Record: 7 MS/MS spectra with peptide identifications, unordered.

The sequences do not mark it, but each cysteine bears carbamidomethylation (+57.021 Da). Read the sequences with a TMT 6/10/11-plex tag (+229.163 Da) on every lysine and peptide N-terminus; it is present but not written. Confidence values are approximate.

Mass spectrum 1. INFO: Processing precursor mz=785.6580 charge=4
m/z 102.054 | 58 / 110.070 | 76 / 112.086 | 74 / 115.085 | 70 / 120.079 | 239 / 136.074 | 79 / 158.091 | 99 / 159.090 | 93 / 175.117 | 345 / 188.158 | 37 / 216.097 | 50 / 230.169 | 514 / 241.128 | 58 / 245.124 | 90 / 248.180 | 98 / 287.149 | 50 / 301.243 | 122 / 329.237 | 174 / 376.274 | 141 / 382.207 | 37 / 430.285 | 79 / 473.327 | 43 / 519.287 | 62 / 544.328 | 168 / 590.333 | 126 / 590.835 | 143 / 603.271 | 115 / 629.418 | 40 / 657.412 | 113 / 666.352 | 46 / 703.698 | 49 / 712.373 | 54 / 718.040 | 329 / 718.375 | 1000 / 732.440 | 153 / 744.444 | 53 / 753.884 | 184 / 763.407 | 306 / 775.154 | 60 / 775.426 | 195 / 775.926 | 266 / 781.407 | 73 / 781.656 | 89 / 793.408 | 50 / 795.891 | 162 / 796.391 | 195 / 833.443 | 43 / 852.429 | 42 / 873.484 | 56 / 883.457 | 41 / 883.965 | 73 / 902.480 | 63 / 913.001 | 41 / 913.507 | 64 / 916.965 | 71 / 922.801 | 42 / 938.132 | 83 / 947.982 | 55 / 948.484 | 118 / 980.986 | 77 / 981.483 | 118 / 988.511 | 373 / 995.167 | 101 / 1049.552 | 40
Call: VTNLSEDTRETDLQELFRPFGSISR (very strong, 99%)
Taxon: Mus musculus
Annotated peaks:
immonium E	102.05
immonium R-NH3	112.09
immonium F	120.08
y1-NH3	158.09
y1	175.12
int TN	216.10
cleaved tag	230.17
y2-NH3	245.12
a1	301.24
b1	329.24
y7++	382.21
b2	430.29
y5	519.29
b3	544.33
y10++	590.33
y10++ 13C	590.84
a4	629.42
b4	657.41
y6	666.35
y18+++	718.04
b5	744.44
y7	763.41
y13++	775.43
y13++ 13C	775.93
parent-NH3++++	781.41
parent-NH3++++ 13C	781.66
b12++	795.89
b12++ 13C	796.39
b13++	852.43
b6	873.48
y15++	883.46
y15++ 13C	883.97
y8-NH3	902.48
y16++	947.98
y16++ 13C	948.48
b15++	980.99
b15++ 13C	981.48
b7	988.51
y9-NH3	1049.55

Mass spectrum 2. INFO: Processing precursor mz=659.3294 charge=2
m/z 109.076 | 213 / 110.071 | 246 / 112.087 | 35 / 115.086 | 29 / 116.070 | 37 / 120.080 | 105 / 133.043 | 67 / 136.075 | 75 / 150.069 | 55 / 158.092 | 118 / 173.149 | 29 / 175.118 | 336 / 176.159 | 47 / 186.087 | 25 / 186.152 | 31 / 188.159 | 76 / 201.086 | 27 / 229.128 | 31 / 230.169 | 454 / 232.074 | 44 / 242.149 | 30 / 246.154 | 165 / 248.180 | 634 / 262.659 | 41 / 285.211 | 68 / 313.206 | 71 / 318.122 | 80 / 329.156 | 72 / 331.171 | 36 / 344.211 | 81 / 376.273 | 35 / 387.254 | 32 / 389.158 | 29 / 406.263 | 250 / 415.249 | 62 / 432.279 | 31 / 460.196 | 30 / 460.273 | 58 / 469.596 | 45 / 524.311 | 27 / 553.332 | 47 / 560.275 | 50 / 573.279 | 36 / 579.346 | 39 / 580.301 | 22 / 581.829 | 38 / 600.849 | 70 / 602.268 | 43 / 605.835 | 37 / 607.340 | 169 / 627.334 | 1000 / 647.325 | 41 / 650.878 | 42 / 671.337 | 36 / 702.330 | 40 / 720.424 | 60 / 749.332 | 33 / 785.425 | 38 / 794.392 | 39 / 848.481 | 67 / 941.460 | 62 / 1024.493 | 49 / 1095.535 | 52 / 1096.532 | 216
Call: M(ox)FFIQACR (strong, 90%)
Taxon: Mus musculus
Annotated peaks:
immonium R-NH3	112.09
immonium F	120.08
immonium C(cam)	133.04
y1-NH3	158.09
y1	175.12
cleaved tag	230.17
y2-NH3	318.12
y3-NH3	389.16
b2-CH4SO	460.27
b3-CH4SO	607.34
parent-CH4SO++	627.33
y5	647.33
b3	671.34
b4-CH4SO	720.42
y6	794.39
b5-CH4SO	848.48
y7	941.46

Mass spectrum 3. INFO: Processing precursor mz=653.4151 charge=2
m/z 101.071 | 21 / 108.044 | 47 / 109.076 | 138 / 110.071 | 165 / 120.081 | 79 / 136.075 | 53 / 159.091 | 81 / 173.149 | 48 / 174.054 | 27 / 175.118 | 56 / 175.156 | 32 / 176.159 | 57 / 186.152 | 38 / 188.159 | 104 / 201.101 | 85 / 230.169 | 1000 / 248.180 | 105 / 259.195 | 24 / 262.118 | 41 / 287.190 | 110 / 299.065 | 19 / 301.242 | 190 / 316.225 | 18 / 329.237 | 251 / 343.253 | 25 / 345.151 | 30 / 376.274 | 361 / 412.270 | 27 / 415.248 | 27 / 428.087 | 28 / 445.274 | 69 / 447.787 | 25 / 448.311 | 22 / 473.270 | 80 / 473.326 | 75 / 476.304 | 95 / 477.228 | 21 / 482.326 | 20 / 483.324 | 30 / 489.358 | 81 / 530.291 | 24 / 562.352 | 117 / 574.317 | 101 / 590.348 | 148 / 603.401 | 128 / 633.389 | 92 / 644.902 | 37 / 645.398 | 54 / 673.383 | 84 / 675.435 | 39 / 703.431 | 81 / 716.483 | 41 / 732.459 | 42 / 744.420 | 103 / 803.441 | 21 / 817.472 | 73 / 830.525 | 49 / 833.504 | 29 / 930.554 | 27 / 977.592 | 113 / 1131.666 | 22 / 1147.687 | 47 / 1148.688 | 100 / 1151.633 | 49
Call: VFNINLK (very strong, 99%)
Annotated peaks:
immonium F	120.08
cleaved tag	230.17
a1	301.24
b1	329.24
y1	376.27
a2	448.31
b2	476.30
y2	489.36
a3	562.35
b3	590.35
y3	603.40
parent-NH3++	644.90
parent-NH3++ 13C	645.40
a4	675.44
b4	703.43
y4	716.48
b5	817.47
y5	830.53
b6	930.55
y6	977.59

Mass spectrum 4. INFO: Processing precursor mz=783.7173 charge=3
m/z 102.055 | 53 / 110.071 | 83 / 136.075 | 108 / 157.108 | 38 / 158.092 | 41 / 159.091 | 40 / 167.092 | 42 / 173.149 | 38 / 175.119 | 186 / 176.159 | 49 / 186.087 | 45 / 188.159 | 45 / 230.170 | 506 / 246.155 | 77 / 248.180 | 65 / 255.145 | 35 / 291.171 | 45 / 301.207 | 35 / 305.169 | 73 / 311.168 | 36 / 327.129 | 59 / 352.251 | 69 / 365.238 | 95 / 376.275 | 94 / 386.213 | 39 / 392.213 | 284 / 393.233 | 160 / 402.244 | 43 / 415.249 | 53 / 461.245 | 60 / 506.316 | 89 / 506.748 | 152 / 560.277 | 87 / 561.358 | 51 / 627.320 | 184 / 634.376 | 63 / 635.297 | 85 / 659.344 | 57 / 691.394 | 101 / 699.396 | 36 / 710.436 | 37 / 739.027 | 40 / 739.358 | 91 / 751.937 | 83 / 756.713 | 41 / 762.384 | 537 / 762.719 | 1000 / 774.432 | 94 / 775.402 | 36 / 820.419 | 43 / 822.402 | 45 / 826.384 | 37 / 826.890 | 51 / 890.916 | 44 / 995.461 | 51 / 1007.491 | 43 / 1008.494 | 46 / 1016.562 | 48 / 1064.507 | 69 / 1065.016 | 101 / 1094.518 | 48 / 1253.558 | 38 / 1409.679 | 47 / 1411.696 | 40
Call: YLQGM(ox)LEAGEGGDRPGSGGPR (very strong, 99%)
Taxon: Mus musculus
Annotated peaks:
immonium E	102.06
immonium Y	136.08
y1-H2O	157.11
y1-NH3	158.09
y1	175.12
cleaved tag	230.17
y2-NH3	255.15
a1	365.24
y4	386.21
y8++	392.21
b1	393.23
b2	506.32
y11++	506.75
y7	627.32
b3	634.38
y14++	635.30
b4	691.39
parent-CH4SO+++	762.38
parent-CH4SO+++ 13C	762.72
b5-CH4SO	774.43
b5-H2O	820.42
y11-NH3	995.46
b7-CH4SO	1016.56

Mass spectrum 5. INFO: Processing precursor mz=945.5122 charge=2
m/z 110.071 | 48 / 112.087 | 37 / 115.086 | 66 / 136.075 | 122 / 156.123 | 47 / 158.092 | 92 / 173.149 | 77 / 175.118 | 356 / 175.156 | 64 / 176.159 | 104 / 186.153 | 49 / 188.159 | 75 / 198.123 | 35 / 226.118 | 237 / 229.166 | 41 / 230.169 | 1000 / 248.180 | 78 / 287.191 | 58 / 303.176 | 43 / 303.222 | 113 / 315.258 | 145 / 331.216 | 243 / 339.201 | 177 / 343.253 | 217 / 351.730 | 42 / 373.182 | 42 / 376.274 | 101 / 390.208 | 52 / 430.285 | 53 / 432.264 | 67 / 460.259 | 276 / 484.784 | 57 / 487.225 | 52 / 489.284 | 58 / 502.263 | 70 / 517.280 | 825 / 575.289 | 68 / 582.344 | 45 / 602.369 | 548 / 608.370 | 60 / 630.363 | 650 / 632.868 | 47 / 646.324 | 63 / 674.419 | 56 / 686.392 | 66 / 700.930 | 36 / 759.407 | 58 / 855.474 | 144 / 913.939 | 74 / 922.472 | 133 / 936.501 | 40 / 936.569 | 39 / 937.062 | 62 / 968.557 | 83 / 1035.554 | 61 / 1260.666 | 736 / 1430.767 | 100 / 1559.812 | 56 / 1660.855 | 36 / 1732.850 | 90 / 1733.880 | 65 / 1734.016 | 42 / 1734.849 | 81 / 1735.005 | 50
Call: TEGIPQIYLAANSGAR (very strong, 99%)
Taxon: Mus musculus
Annotated peaks:
immonium R-NH3	112.09
immonium Y	136.08
y1-NH3	158.09
y1	175.12
int PQ-CO	198.12
int PQ	226.12
cleaved tag	230.17
y3	303.18
a1	303.22
b1	331.22
int IPQ	339.20
y4-NH3	373.18
y4	390.21
a2	432.26
b2	460.26
y5-NH3	487.23
a3	489.28
int PQIY	502.26
b3	517.28
y6	575.29
a4	602.37
b4	630.36
y7	646.32
y8	759.41
b6	855.47
y9	922.47
parent-H2O++	936.50
b7	968.56
y10	1035.55
y12	1260.67
y14	1430.77
y15	1559.81

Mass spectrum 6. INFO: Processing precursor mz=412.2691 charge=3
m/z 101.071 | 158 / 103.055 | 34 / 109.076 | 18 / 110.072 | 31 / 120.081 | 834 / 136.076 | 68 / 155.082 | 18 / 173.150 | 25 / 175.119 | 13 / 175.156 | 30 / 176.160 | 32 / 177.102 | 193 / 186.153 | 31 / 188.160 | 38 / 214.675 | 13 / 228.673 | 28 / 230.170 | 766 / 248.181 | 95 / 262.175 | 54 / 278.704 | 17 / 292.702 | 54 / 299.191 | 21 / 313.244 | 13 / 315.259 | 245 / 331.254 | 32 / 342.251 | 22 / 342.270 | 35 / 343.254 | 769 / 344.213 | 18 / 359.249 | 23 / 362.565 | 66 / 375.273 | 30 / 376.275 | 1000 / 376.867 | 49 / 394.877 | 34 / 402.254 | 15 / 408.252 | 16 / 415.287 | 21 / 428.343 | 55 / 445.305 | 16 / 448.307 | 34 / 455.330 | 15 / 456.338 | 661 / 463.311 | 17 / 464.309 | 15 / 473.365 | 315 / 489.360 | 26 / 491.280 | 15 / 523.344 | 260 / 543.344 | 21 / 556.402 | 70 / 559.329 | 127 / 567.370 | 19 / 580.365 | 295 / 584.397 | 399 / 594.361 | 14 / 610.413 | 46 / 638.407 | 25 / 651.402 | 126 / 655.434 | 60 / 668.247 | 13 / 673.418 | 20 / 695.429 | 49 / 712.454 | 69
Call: ILQAGFK (very strong, 99%)
Taxon: Mus musculus
Annotated peaks:
immonium Q	101.07
immonium F	120.08
cleaved tag	230.17
y2++	262.18
a1	315.26
b1	343.25
y1-NH3	359.25
y1	376.28
a2	428.34
b2	456.34
y2	523.34
a3	556.40
b3-NH3	567.37
y3	580.37
b3	584.40
b4-NH3	638.41
y4	651.40
b4	655.43
b5-NH3	695.43
b5	712.45

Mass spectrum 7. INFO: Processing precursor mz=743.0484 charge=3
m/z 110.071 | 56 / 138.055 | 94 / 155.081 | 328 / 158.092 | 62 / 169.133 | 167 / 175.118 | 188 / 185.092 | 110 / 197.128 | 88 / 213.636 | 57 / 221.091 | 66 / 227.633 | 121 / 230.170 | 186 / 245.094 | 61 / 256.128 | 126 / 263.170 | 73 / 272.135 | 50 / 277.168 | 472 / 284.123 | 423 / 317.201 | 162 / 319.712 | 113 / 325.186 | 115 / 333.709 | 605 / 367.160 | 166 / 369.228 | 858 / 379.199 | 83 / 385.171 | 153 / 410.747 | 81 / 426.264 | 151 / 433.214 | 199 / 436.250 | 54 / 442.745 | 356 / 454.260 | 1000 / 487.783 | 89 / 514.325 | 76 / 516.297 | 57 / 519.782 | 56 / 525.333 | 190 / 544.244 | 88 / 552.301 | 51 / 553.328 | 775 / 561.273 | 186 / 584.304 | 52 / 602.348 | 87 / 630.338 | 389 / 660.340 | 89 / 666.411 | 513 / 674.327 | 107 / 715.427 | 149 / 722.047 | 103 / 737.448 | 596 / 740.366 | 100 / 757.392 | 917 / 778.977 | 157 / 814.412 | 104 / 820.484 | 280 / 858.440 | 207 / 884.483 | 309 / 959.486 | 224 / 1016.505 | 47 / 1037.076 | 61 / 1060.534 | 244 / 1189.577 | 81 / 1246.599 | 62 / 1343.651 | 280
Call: SHVLAM(ox)PGETTTPVQGSNR (very strong, 99%)
Taxon: Mus musculus
Annotated peaks:
immonium H	110.07
int PG	155.08
y1-NH3	158.09
int PV-CO	169.13
y1	175.12
int PV	197.13
b2++	227.63
cleaved tag	230.17
int M(ox)P	245.09
y2-NH3	272.14
b3++	277.17
int PGE	284.12
b1	317.20
int PVQ	325.19
b4++	333.71
b5++	369.23
y7++	379.20
int PGET	385.17
a2	426.26
y4	433.21
b2-H2O	436.25
b6++	442.75
b2	454.26
b8++	519.78
a3	525.33
y5-NH3	544.24
b3	553.33
y5	561.27
b9++	584.30
y6	660.34
b4	666.41
b5	737.45
y7-NH3	740.37
y7	757.39
b6-CH4SO	820.48
y8	858.44
b6	884.48
y9	959.49
y10	1060.53
y11	1189.58
y12	1246.60
y13	1343.65

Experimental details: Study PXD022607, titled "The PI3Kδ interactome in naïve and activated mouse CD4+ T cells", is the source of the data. Origin (species): Mus musculus. Sample details: material: CD4+ T cell blasts; extract: streptavidin affinity purification; mixed: p110δ-AviTag vs control pull-down, unstimulated vs TCR-stimulated. enzyme=trypsin. The spectra come from Q Exactive Plus, and fragmentation was by HCD.